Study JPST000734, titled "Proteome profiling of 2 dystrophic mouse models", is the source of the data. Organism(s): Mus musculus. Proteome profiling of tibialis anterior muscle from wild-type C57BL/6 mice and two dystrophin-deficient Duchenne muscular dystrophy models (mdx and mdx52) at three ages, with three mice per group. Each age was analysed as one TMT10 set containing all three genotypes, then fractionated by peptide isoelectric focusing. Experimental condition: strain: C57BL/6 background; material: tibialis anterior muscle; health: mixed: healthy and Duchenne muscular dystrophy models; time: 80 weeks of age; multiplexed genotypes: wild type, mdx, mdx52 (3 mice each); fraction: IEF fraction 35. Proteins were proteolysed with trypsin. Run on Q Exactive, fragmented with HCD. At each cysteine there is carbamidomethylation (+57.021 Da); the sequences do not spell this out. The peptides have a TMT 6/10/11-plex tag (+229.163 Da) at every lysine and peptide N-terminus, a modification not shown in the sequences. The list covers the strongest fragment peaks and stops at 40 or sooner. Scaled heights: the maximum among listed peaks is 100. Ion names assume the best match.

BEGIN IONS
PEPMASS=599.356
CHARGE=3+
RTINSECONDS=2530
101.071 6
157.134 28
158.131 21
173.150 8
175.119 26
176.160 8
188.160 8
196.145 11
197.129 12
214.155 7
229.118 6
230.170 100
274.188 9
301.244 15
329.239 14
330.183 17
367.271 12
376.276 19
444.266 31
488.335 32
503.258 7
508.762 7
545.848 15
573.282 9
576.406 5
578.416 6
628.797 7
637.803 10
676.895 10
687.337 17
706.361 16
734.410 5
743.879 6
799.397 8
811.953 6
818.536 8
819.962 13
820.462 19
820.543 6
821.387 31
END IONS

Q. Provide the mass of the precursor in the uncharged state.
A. 1795.046 Da, the result of (m/z minus 1.00728) times 3.

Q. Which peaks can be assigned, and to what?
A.
* 376.28 = y1 +K
* 367.27 = y2^2+ +K
* 488.34 = y4^2+ +IQ[+0.9840]
* 545.85 = y5^2+ +D
* 676.90 = y7^2+ +FD
* 734.41 = y8^2+ +D
* 329.24 = b1 +V
* 444.27 = b2 +D
* 706.36 = b4 +FD
* 821.39 = b5 +D
* 301.24 = a1
* 230.17 = tag ion

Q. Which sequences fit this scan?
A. {"VDFDDIQ[+0.9840]KK": "highly likely"}